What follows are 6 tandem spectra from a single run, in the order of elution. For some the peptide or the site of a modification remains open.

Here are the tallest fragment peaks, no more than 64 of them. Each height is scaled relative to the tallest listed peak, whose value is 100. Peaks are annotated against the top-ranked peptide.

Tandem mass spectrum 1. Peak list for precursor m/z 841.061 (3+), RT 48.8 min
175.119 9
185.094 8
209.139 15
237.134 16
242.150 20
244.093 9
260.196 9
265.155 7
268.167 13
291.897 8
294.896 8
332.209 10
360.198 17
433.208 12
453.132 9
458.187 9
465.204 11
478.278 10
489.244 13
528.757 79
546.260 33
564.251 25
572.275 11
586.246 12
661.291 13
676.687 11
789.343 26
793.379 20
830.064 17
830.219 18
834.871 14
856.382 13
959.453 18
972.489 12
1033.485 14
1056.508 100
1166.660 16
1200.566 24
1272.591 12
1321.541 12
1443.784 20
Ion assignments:
ion	m/z
y1	175.119
y3	360.198
y4	489.244
y5	546.260
y6	661.291
y7	789.343
y9	959.453
y10	1056.508
y10²⁺	528.757
y11²⁺	572.275
y12	1200.566
b2	242.150
b7	793.379
y18-NH3²⁺	856.382
int(SP)	185.094
int(QN(+0.98))	244.093
int(PGL)	268.167
int(PSGSE)	458.187
Best hit: LQSTEFSPSGSEAGSPGLQN(+0.98)GEGQR
Reliability: 0.99
Modified residues: deamidation on N20; Molecular formula: C103H161N31O43; Calculated mass: 2520.1365 Da; Bond coverage: 12 of 24; From protein: Dematin (Dmtn, Q9WV69); Residues: 301-325

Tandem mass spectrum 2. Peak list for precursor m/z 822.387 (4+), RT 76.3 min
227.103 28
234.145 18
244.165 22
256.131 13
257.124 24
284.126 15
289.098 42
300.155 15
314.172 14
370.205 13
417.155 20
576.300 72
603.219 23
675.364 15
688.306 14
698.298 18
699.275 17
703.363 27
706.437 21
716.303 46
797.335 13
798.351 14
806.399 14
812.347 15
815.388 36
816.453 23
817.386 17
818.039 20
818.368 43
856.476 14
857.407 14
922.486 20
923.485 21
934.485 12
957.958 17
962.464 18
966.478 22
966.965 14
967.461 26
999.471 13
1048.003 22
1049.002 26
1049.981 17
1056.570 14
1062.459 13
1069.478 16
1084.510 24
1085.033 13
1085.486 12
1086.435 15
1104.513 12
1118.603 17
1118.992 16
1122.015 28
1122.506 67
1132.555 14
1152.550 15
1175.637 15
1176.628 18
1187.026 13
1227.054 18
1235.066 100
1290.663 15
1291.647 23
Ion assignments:
ion	m/z
y2	234.145
y6	576.300
y7	675.364
y20²⁺	967.461
b7	812.347
b10	1069.478
Best hit: FPTSTYDLSGPEGPGPFEASQSAESAVPASSSK as its M+1 isotope
Reliability: 0.60

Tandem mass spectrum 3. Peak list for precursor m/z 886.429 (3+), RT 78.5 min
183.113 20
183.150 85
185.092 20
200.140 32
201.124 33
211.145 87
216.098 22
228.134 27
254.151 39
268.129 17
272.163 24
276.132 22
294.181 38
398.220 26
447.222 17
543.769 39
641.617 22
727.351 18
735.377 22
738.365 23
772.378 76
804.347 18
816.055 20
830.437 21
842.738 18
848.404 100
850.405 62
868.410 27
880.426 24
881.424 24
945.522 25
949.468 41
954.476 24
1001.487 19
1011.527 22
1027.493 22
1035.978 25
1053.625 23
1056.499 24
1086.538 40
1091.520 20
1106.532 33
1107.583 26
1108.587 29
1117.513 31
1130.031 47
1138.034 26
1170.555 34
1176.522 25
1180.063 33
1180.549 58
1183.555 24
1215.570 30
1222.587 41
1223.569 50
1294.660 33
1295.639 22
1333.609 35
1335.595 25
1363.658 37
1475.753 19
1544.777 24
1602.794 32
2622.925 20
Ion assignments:
ion	m/z
y2	294.181
y6	735.377
y7	850.405
y8	949.468
y9	1086.538
y9²⁺	543.769
y10	1215.570
y12	1475.753
y12²⁺	738.365
y20²⁺	1180.063
y21²⁺	1223.569
y22³⁺	848.404
b2	211.145
y17-H2O²⁺	1027.493
a2	183.150
parent-NH3³⁺	880.426
Best hit: LPSTGEGTQFYLFEHVDNAQQFK as its M+1 isotope
Reliability: 0.70
Alternative assignments: LPSTGEGTQ(+0.98)FYLFEHVDNAQQFK (prob. 0.20)
The extra dalton could be deamidation or an isotope peak.
From protein: Heme oxygenase 2 (Hmox2, O70252); Residues: 176-198

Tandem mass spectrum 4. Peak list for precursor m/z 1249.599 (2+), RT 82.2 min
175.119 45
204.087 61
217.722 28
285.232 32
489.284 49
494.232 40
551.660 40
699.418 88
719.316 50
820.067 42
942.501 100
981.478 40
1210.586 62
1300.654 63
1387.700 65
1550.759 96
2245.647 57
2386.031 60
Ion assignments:
ion	m/z
y1	175.119
y4	489.284
y6	699.418
y8	942.501
y11	1300.654
y12	1387.700
y13	1550.759
Best hit: VLM(+15.99)EDDDLYSC(+57.02)VVENPISQVR as its M+1 isotope
Reliability: 0.90
Modified residues: oxidation on M3 and carbamidomethylation on C11; Molecular formula: C105H169N27O39S2; Calculated mass: 2496.1512 Da; Bond coverage: 7 of 20; From protein: Hepatic and glial cell adhesion molecule (Hepacam, Q640R3); Residues: 207-227

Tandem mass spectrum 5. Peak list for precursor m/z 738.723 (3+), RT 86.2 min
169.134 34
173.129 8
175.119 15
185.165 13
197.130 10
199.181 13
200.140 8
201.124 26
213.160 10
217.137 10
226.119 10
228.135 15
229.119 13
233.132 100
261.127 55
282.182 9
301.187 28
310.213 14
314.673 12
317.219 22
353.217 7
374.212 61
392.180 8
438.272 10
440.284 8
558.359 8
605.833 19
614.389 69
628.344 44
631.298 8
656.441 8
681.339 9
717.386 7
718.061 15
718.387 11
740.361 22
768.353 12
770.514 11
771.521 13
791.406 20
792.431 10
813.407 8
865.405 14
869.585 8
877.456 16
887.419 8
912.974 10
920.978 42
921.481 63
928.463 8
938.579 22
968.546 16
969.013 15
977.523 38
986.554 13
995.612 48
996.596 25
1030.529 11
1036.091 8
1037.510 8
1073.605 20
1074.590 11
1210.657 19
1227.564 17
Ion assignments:
ion	m/z
y3	317.219
y6	614.389
y10	1073.605
y11	1210.657
y11²⁺	605.833
y16²⁺	877.456
y17²⁺	920.978
y18²⁺	977.523
b2	261.127
b3	374.212
y18-NH3²⁺	969.013
b2-CH4SO	197.130
b3-CH4SO	310.213
a2	233.132
parent-CH4SO³⁺	717.386
int(IS-CO)	173.129
int(VL-CO)	185.165
int(IS)	201.124
int(VL)	213.160
y17²⁺+i	921.481
Best hit: M(+15.99)LISSEDVLHSW(+15.99)AVPSLGLK
Reliability: 0.40

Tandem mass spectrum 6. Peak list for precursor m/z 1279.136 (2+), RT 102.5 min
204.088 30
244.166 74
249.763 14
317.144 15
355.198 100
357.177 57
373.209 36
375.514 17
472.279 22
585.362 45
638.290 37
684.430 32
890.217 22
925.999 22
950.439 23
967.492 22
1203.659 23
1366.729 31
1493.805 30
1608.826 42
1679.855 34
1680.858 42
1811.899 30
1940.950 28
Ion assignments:
ion	m/z
y2	244.166
y3	373.209
y4	472.279
y5	585.362
y6	684.430
y10	1203.659
y11	1366.729
y14	1680.858
y15	1811.899
y16	1940.950
b3	357.177
y3-H2O	355.198
Best hit: LDQLFEMADQYQYQ(+0.98)VVLVEPK
Reliability: 0.50
Alternative assignments: LDQLFEMADQYQ(+0.98)YQVVLVEPK (prob. 0.45)
Same sequence; the site is what is uncertain.
From protein: 2',3'-cyclic-nucleotide 3'-phosphodiesterase (Cnp, P16330); Residues: 130-150

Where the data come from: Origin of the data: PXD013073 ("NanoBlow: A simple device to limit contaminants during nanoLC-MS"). Species sampled: Mus musculus. Conditions of this sample: material: brain tryptic digest; dose: 100 ng peptide injected. Peptides were produced with trypsin as the protease. Fragment spectra were generated by HCD and measured on Q Exactive.